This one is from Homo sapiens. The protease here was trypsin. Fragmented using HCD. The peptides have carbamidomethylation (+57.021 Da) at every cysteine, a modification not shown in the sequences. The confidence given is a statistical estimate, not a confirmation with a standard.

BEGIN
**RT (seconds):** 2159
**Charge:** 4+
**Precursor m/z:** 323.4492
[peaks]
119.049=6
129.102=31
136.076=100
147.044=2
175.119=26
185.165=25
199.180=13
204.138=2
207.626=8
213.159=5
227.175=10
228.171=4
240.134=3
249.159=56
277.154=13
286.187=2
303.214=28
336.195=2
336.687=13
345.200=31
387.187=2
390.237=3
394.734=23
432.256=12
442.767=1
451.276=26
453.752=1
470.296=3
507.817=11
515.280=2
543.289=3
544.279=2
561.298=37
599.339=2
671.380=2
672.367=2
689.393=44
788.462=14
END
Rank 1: IYLLVKEEKR
Match confidence: 99%
Formula: C60H103N15O16
Calculated mass: 1289.7707 Da
Mass error: -2.3 ppm
Intensity explained: 91%
Taxon: Homo sapiens
Precursor neutral mass: 1289.768 Da
Order not shown by the fragments: I1-Y2
Fragment matches:
  175.119 y1
  303.214 y2
  432.256 y3
  561.298 y4
  689.393 y5
  345.200 y5(2+)
  788.462 y6
  394.734 y6(2+)
  451.276 y7(2+)
  507.817 y8(2+)
  277.154 b2
  390.237 b3
  286.187 y2-NH3
  207.626 y3-H2O(2+)
  543.289 y4-H2O
  671.380 y5-H2O
  672.367 y5-NH3
  336.195 y5-H2O(2+)
  336.687 y5-NH3(2+)
  442.767 y7-NH3(2+)
  249.159 a2
  185.165 internal LV-CO
  199.180 internal LL-CO
  213.159 internal LV
  227.175 internal LL
  228.171 internal VK
  387.187 internal KEE
  470.296 internal LVKE
  515.280 internal KEEK
  136.076 imm. Y